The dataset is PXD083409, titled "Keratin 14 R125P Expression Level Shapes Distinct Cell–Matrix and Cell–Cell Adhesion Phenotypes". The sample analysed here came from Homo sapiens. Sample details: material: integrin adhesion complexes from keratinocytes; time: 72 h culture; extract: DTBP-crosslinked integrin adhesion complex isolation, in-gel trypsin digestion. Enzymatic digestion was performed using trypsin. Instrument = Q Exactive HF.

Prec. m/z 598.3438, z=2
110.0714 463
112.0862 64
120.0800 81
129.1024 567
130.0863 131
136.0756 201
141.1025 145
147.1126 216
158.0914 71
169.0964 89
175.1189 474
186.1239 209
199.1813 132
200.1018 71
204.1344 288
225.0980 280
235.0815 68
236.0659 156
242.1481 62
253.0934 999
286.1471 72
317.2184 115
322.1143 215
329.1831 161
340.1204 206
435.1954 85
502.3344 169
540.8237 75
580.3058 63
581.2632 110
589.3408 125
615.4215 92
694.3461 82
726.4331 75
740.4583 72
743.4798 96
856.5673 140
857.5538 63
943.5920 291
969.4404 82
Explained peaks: H immonium (110.0714) | y1-H2O (129.1024) | y1-NH3 (130.0863) | y1 (147.1126) | y2-H2O (186.1239) | y2 (204.1344) | a2 (225.0980) | b2-H2O (235.0815) | int(IQ) (242.1481) | b2 (253.0934) | y3 (317.2184) | b3-H2O (322.1143) | int(SIQ) (329.1831) | b3 (340.1204) | b4-H2O (435.1954) | y4 (502.3344) | y9++ (540.8237) | b5 (581.2632) | parent-H2O++ (589.3408) | y5 (615.4215) | b6 (694.3461) | y6 (743.4798) | y7 (856.5673) | y8 (943.5920)
Rank 1: DHSIQIK[+57.0215]IGK
Confidence in the match: 90%
Monoisotopic mass: 1194.6721 Da; Species: Homo sapiens; Precursor neutral mass: 1194.673 Da; Order not shown by the fragments: none